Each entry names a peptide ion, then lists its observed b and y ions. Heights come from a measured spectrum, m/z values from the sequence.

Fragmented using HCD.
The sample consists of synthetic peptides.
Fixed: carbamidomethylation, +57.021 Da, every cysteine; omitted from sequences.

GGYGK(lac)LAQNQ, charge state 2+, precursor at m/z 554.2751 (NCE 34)
115.050	43	b2
147.076	616	y1
261.119	999	y2
278.114	215	b3
335.135	210	b4
389.178	193	y3
460.215	156	y4
535.251	494	b5
573.299	76	y5
648.335	328	b6
719.372	170	b7
847.431	68	b8

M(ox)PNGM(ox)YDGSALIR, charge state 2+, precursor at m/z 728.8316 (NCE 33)
175.119	999	y1
245.095	207	b2
288.203	264	y2
359.138	85	b3
401.287	185	y3
416.160	67	b4
472.324	205	y4
559.356	56	y5
616.378	987	y6
655.314	272	y12^2+
731.405	735	y7
894.468	682	y8
1041.503	69	y9
1098.525	322	y10
1212.568	148	y11
1309.620	87	y12

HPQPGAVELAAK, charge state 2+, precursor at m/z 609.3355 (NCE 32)
147.113	626	y1
218.150	313	y2
235.119	504	b2
289.187	137	y3
344.182	67	b7^2+
351.213	12	y7^2+
363.178	138	b3
402.271	107	y4
408.704	108	b8^2+
428.250	77	y9^2+
460.230	51	b4
465.246	45	b9^2+
500.764	27	b10^2+
540.806	129	y11^2+
630.382	16	y6
701.419	62	y7
758.441	71	y8
816.400	201	b8
855.493	999	y9
929.484	57	b9
983.552	134	y10
1000.521	73	b10
1071.558	9	b11
1080.605	124	y11

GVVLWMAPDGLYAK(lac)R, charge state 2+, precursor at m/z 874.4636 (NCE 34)
157.097	90	b2
175.119	129	y1
256.166	444	b3
369.250	109	b4
375.235	38	y2
446.272	29	y3
496.264	29	y8^2+
531.783	23	y9^2+
555.329	80	b5
609.336	63	y4
686.369	28	b6
690.342	12	y11^2+
722.420	13	y5
757.407	24	b7
779.441	428	y6
894.468	64	y7
991.521	999	y8
1062.558	614	y9
1193.598	619	y10
1302.655	14	b12
1379.678	410	y11
1492.762	71	y12
1591.830	10	y13

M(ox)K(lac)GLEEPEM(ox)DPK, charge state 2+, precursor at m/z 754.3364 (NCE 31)
147.113	153	y1
244.166	999	y2
348.159	628	b2
359.193	77	y3
405.180	321	b3
506.228	101	y4
518.264	157	b4
635.271	39	y5
647.307	79	b5
680.819	28	y11^2+
732.323	584	y6
776.349	59	b6
861.366	202	y7
990.408	202	y8
1002.445	17	b8
1103.493	112	y9
1149.480	2	b9
1160.514	382	y10
1264.507	38	b10
1360.630	12	y11

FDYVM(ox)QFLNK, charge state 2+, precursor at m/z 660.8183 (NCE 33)
147.113	505	y1
261.156	738	y2
263.103	971	b2
374.240	292	y3
426.166	505	b3
521.308	276	y4
525.234	95	b4
649.367	256	y5
796.402	999	y6
800.328	158	b6
895.471	423	y7
1058.534	254	y8
1173.561	155	y9

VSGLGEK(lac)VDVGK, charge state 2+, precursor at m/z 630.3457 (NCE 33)
147.113	63	y1
187.108	182	b2
204.134	233	y2
244.129	229	b3
303.203	253	y3
357.213	26	b4
359.211	12	y6^2+
414.235	10	b5
418.230	295	y4
423.732	7	y7^2+
452.243	73	y8^2+
508.785	76	y9^2+
517.298	212	y5
543.277	17	b6
557.293	20	b11^2+
580.812	14	y11^2+
717.414	255	y6
743.393	38	b7
842.462	13	b8
846.457	128	y7
903.478	999	y8
957.489	28	b9
1016.562	88	y9
1073.584	296	y10
1160.616	278	y11

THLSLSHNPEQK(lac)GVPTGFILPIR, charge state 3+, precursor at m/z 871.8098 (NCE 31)
175.119	115	y1
239.114	341	b2
288.203	3	y2
320.177	4	b6^2+
352.198	148	b3
385.256	55	y3
388.706	23	b7^2+
439.230	17	b4
445.728	15	b8^2+
498.340	103	y4
507.311	129	y9^2+
552.314	39	b5
558.775	81	b10^2+
611.424	31	y5
622.805	27	b11^2+
639.346	55	b6
685.414	7	y12^2+
722.863	164	b12^2+
751.373	275	b13^2+
758.492	11	y6
776.405	17	b7
800.908	172	b14^2+
815.514	95	y7
849.434	5	b15^2+
890.448	117	b8
916.561	96	y8
919.512	7	y16^2+
928.469	6	b17^2+
987.501	9	b9
988.042	11	y17^2+
1013.614	999	y9
1031.558	24	y18^2+
1112.683	16	y10
1116.543	18	b10
1131.616	9	y20^2+
1163.613	2	b21^2+
1169.704	112	y11
1188.158	29	y21^2+
1244.602	79	b11
1256.687	3	y22^2+
1369.820	47	y12
1444.718	6	b12
1497.879	4	y13
1501.739	7	b13
1600.808	34	b14
1723.974	24	y15

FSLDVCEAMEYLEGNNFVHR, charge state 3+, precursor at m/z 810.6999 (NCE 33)
175.119	322	y1
235.108	432	b2
312.178	384	y2
336.682	9	y5^2+
348.192	23	b3
393.704	7	y6^2+
411.246	195	y3
422.215	39	y7^2+
463.219	272	b4
486.736	23	y8^2+
543.278	32	y9^2+
558.315	137	y4
562.287	40	b5
624.810	50	y10^2+
672.358	140	y5
689.331	20	y11^2+
722.318	8	b6
754.851	52	y12^2+
786.401	140	y6
790.370	78	y13^2+
843.422	999	y7
851.360	25	b7
854.891	41	y14^2+
922.398	50	b8
934.906	149	y15^2+
972.465	959	y8
984.441	61	y16^2+
1041.954	53	y17^2+
1053.438	17	b9
1085.549	699	y9
1098.496	23	y18^2+
1142.012	24	y19^2+
1182.481	36	b10
1248.612	673	y10
1345.544	8	b11
1377.655	453	y11
1508.695	290	y12
1579.732	165	y13
1708.775	69	y14
1868.805	18	y15

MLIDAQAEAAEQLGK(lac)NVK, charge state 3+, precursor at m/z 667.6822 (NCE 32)
147.113	674	y1
245.132	341	b2
246.181	124	y2
309.184	58	y5^2+
358.216	64	b3
360.224	264	y3
365.727	41	y6^2+
473.243	359	b4
565.314	145	y10^2+
617.362	999	y5
672.339	176	b6
730.446	298	y6
743.376	212	b7
821.411	67	b15^2+
858.504	252	y7
872.418	157	b8
943.455	109	b9
987.547	240	y8
1014.492	26	b10
1058.584	97	y9
1129.621	150	y10
1143.535	19	b11
1258.664	18	y11
1271.594	12	b12
1329.701	29	y12
1384.678	39	b13

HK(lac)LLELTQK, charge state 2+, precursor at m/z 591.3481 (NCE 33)
147.113	321	y1
275.171	161	y2
338.182	999	b2
376.219	229	y3
451.266	222	b3
454.266	82	b7^2+
489.303	171	y4
522.819	29	y8^2+
564.350	205	b4
618.346	436	y5
693.393	557	b5
731.430	255	y6
806.477	333	b6
844.514	591	y7
907.525	164	b7
1035.583	70	b8
1044.630	407	y8

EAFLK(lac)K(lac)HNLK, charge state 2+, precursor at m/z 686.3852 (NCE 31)
147.113	544	y1
201.087	203	b2
260.197	33	y2
348.155	220	b3
374.240	137	y3
431.239	426	b6^2+
456.269	81	y6^2+
499.769	28	b7^2+
511.299	218	y4
556.790	999	b8^2+
586.345	211	y8^2+
621.864	77	y9^2+
661.356	90	b5
711.415	231	y5
911.531	423	y6
998.531	191	b7
1024.615	81	y7
1112.573	435	b8
1171.683	214	y8